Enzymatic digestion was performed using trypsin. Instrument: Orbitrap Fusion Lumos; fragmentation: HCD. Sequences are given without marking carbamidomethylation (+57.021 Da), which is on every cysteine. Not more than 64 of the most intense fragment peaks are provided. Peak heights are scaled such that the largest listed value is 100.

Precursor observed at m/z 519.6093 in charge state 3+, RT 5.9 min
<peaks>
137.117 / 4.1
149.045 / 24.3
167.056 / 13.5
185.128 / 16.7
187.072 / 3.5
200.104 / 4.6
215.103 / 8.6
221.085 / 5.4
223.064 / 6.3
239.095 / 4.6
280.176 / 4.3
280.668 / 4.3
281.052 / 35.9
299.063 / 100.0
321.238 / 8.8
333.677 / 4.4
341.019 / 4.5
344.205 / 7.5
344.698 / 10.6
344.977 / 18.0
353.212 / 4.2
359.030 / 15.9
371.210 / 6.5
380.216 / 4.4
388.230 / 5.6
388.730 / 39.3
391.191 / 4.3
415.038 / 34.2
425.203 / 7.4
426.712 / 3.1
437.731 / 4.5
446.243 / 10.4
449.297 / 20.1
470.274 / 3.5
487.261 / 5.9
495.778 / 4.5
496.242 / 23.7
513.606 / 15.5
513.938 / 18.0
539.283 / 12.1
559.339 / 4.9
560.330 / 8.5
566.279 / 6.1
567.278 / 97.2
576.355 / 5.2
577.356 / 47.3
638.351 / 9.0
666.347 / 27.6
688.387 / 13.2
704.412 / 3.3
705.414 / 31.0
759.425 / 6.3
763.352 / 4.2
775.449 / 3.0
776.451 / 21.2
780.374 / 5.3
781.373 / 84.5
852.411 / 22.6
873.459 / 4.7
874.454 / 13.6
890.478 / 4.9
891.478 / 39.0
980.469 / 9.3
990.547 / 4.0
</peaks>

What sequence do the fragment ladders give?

The precursor m/z of 519.6093 at charge 3+ translates to a neutral mass of 1555.806 Da.

The y series is read from the C-terminus and starts from water plus a proton (19.018):
y1 185.128: +166.110 = R(+10.01)
y2 321.238: +136.110 = K(+8.01)
y3 449.297: +128.059 = Q
y4 577.356: +128.059 = Q
y5 705.414: +128.058 = Q
y6 776.451: +71.037 = A
y7 891.478: +115.027 = D
y8 990.547: +99.069 = V
Subtracting the last y ion from MH+: 566.27 = a gap, left open

b series, reading in from the N-terminus, initial value a proton (1.007):
b? 425.203: +424.196 = a gap, left open
b? 496.242: +71.039 = A
b? 567.278: +71.036 = A
b? 666.347: +99.069 = V
b? 781.373: +115.026 = D
b? 852.411: +71.038 = A
b? 980.469: +128.058 = Q

So far the sequence reads {424.196}AAVDAQQQK(+8)R(+10), with masses in place of the unread parts.

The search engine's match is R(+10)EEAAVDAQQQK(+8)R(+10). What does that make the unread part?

- R(+10)EE: calculated 424.195, observed 424.196
The peptide's calculated mass is 1555.806 Da.

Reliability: 0.99
Labelled peaks:
185.128: y1
187.072: int DA
200.104: int AQ
215.103: int VD
280.668: y4-17(2+)
321.238: y2
333.677: b6(2+)
344.698: y5-17(2+)
353.212: y5(2+)
380.216: y6-17(2+)
388.730: y6(2+)
391.191: b7(2+)
425.203: b3
426.712: b8(2+)
437.731: y7-17(2+)
446.243: y7(2+)
449.297: y3
487.261: y8-17(2+)
495.778: y8(2+)
496.242: b4
513.606: prec-18(3+)
513.938: prec-17(3+)
539.283: a5
560.330: y4-17
567.278: b5
577.356: y4
638.351: a6
666.347: b6
688.387: y5-17
705.414: y5
759.425: y6-17
776.451: y6
781.373: b7
852.411: b8
874.454: y7-17
891.478: y7
980.469: b9
990.547: y8